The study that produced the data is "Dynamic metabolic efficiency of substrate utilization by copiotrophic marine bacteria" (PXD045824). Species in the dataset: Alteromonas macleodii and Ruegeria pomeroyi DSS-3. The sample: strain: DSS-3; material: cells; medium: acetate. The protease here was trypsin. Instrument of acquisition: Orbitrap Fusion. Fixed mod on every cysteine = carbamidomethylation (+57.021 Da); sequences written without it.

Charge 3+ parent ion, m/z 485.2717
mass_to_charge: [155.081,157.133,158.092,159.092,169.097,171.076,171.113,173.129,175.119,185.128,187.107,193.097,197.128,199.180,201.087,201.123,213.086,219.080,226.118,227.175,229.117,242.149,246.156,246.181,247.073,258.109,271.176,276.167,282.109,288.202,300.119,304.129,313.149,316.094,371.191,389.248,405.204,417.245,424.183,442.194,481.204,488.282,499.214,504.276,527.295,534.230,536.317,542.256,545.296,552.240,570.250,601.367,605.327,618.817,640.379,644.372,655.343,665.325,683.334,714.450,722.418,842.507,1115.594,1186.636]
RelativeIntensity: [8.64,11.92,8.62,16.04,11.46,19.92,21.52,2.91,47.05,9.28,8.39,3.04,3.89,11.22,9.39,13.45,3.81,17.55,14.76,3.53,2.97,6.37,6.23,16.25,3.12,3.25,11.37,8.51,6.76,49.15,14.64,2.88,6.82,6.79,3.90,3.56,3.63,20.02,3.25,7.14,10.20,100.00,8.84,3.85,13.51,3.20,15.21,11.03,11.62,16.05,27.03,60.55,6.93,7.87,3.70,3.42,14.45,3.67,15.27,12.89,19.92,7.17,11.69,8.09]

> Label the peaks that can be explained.
175.119  y1 +R
288.202  y2 +L
417.245  y3 +E
488.282  y4 +A
601.367  y5 +I
714.450  y6 +L
842.507  y8 +GA
1115.594  y11 +GSE
1186.636  y12 +A
171.113  b2 +AV
158.092  y1-NH3
271.176  y2-NH3
157.133  int AL-CO
169.097  int PA
185.128  int AL
197.128  int VP
199.180  int LI-CO
201.087  int AE
226.118  int PAG
227.175  int LI
242.149  int GAL
258.109  int EGA
313.149  int PAGS
371.191  int EGAL
442.194  int PAGSE
499.214  int PAGSEG

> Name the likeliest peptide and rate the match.
AVPAGSEGALIAELR
Match confidence: 0.98
Other possibilities: -

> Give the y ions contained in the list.
y1, y2, y3, y4, y5, y6, y8, y11 and y12.

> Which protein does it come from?
Glycine betaine/proline ABC transporter, periplasmic substrate-binding protein (SPO1131, Q5LUC3, Ruegeria pomeroyi), residues 195 to 209.

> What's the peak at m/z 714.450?
Peak m/z 714.450 -> y6: the last 6 residues (LIAELR), charge 1+.